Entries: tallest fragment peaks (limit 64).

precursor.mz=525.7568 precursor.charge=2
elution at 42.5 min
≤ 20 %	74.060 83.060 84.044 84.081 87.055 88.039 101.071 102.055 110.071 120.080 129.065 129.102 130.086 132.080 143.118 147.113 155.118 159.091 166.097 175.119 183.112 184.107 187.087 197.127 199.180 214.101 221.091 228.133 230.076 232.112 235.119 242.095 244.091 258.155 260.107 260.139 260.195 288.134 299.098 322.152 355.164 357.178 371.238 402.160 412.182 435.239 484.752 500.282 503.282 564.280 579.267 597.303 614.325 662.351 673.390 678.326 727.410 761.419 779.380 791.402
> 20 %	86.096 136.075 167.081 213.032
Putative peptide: QMLNELM[Oxidation]R
Certainty: confident, 99%
Alternatives: nothing close
Mods: oxidation on M7; Theoretical neutral mass: 1049.4998 Da; Precursor error: -0.7 ppm; Bonds covered: 6 of 7; Protein: Pericentriolar material 1 protein (PCM1, Q15154); Taxon: Homo sapiens; Observed mass: 1049.499 Da; Stretches of unproven order: Q1-M2
Assignments: 86.096 (immonium L/I) | 727.410 (y6-CH4SO) | 614.325 (y5-CH4SO) | 175.119 (y1) | 84.044 (immonium E-H2O) | 242.095 (b2-H2O) | 101.071 (a1) | 87.055 (immonium N) | 500.282 (y4-CH4SO) | 678.326 (y5) | 371.238 (y3-CH4SO) | 232.112 (a2) | 564.280 (y4) | 435.239 (y3) | 791.402 (y6) | 357.178 (int(LNE)) | 258.155 (y2-CH4SO) | 102.055 (immonium E) | 322.152 (y2) | 260.107 (b2)

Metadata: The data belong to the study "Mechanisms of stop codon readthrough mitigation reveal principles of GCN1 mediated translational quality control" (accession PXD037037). The study covers Caenorhabditis elegans and Homo sapiens. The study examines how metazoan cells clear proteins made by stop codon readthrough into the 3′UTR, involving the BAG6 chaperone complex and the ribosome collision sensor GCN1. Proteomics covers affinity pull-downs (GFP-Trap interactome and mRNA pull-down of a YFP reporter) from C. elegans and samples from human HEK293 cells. The proteins were cleaved with trypsin. Which instrument and fragmentation? Q Exactive HF and HCD.